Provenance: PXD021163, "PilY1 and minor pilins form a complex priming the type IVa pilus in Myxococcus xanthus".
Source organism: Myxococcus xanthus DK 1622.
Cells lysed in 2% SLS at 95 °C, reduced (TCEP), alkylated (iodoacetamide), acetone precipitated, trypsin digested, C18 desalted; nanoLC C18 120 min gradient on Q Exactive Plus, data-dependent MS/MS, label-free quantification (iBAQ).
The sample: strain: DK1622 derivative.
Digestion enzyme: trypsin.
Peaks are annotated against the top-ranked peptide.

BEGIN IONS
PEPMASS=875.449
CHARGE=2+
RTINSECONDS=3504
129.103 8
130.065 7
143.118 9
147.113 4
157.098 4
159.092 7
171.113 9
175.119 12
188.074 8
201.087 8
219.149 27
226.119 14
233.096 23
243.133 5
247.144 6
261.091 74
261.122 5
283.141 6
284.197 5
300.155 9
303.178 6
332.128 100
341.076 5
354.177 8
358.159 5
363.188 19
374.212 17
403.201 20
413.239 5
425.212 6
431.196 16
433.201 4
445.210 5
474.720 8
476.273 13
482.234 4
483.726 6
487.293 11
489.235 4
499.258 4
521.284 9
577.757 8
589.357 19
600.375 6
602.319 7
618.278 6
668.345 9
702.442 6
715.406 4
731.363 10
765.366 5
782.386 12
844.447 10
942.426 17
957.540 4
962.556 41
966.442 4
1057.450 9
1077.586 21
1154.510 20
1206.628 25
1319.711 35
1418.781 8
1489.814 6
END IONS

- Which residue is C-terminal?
  Lysine, written K.

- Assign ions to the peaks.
  129.103 (y1-H2O); 143.118 (AV-CO internal); 147.113 (y1); 171.113 (AV internal); 201.087 (EA internal); 233.096 (a2); 243.133 (LE internal); 261.091 (b2); 261.122 (PY internal); 284.197 (AVL internal); 300.155 (EAV internal); 332.128 (b3); 358.159 (LED internal); 363.188 (y3); 403.201 (a4); 413.239 (EAVL internal); 431.196 (b4); 476.273 (y4); 487.293 (PYIL internal); 489.235 (DPYI internal); 589.357 (y5); 600.375 (PYILI internal); 702.442 (y6); 962.556 (y8); 1077.586 (y9); 1206.628 (y10); 1319.711 (y11); 1418.781 (y12); 1489.814 (y13)

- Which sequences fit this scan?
  MEAVLEDPYILISEK (99%)